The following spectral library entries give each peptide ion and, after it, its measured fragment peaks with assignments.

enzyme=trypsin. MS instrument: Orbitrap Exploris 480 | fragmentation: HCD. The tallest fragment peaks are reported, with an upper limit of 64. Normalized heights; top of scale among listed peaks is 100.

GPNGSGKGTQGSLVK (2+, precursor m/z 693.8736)
1241.636,"18.52"; 1240.660,"51.25"; 1232.672,"31.85" (y13)
1142.576,"20.82"; 1141.558,"49.02" (b13); 1118.622,"47.42" (y12)
1061.608,"23.51" (y11); 1028.487,"30.17" (b12); 975.561,"14.58"
974.574,"48.43" (y10); 917.551,"11.54" (y9); 884.442,"12.72"
789.450,"73.63" (y8); 685.362,"100.00" (parent-NH3++); 684.867,"81.93" (parent-H2O++)
676.359,"35.87"; 675.860,"25.20"; 665.363,"17.95" (y14++)
655.308,"16.35"; 616.836,"20.81" (y13++); 598.296,"23.79" (b7)
581.267,"14.28" (b7-NH3); 571.284,"15.10" (b13++); 562.281,"29.27" (b13-H2O++)
560.322,"14.27"; 559.814,"30.71" (y12++); 557.291,"26.72"
553.776,"12.57"; 548.281,"18.80"; 514.745,"21.69" (b12++)
505.738,"30.22" (b12-H2O++); 503.321,"29.82" (y5); 413.180,"15.88" (b5)
396.149,"11.52" (b5-NH3); 395.171,"12.07" (b5-H2O); 378.143,"18.43"
346.989,"9.96"; 269.125,"22.83" (b3); 246.183,"48.05" (y2)
212.103,"10.74" (int(PN)); 156.279,"9.27"; 155.083,"26.36" (b2)
148.629,"10.33"; 147.114,"67.72" (y1); 130.087,"27.65" (y1-NH3)
129.103,"43.73" (y1-H2O); 127.088,"30.95" (a2); 118.859,"10.34"
P(correct): 99%

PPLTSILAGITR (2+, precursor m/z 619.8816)
1141.699,"61.45" (y11); 1044.643,"48.12" (y10); 931.562,"100.00" (y9)
922.150,"7.54"; 830.516,"48.83" (y8); 811.454,"6.82"
743.484,"18.59" (y7); 722.453,"6.29" (b7); 630.401,"43.60" (y6)
610.872,"17.05" (parent-H2O++); 609.366,"8.07" (b6); 571.355,"52.87" (y11++)
562.348,"23.73" (y11-H2O++); 517.317,"26.85" (y5); 446.274,"15.69" (y4)
409.247,"8.93" (b4); 381.214,"10.15"; 375.229,"6.75"
365.222,"5.67"; 316.013,"5.77"; 312.192,"13.95" (int(PLT))
308.198,"13.97" (b3); 259.144,"6.65" (y2-NH3); 211.146,"24.82" (int(PL))
183.150,"26.39" (int(PL-CO)); 175.121,"12.02" (y1); 136.076,"10.09"
129.103,"7.90"; 126.056,"11.55"; 120.082,"14.60"
P(correct): 99%

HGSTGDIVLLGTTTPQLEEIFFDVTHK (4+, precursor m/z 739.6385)
1678.487,"6.73"; 1602.832,"23.10" (y13); 1377.708,"14.66" (y11)
1264.612,"14.98" (y10); 1136.594,"7.65"; 1135.571,"15.65" (y9)
1029.529,"8.20" (y18-H2O++); 1009.555,"6.65"; 1006.533,"9.40" (y8)
982.504,"13.68"; 981.991,"7.50" (y17++); 973.005,"8.10" (y17-H2O++)
903.466,"7.35"; 893.462,"29.15" (y7); 884.466,"8.13"
882.450,"7.34"; 880.453,"50.00" (b9); 852.445,"14.51" (y14++)
843.453,"7.01"; 801.920,"52.39" (y13++); 767.375,"100.00" (b8)
746.388,"13.72" (y6); 731.381,"7.73"; 675.344,"6.94"
668.303,"64.26" (b7); 637.474,"6.26"; 599.316,"8.92" (y5)
569.313,"6.52"; 555.221,"20.75" (b6); 484.290,"6.93" (y4)
440.734,"18.53" (b9++); 385.221,"11.80" (y3); 384.192,"28.25" (b8++)
343.165,"10.15"; 301.230,"6.29"; 245.257,"6.48"
239.114,"8.00" (int(TH)); 226.121,"12.28" (int(PQ)); 136.076,"8.23"
129.104,"7.75" (y1-H2O); 120.081,"13.23" (F immonium); 117.033,"7.68"
110.072,"11.63" (H immonium); 102.055,"9.03" (E immonium)
P(correct): 99%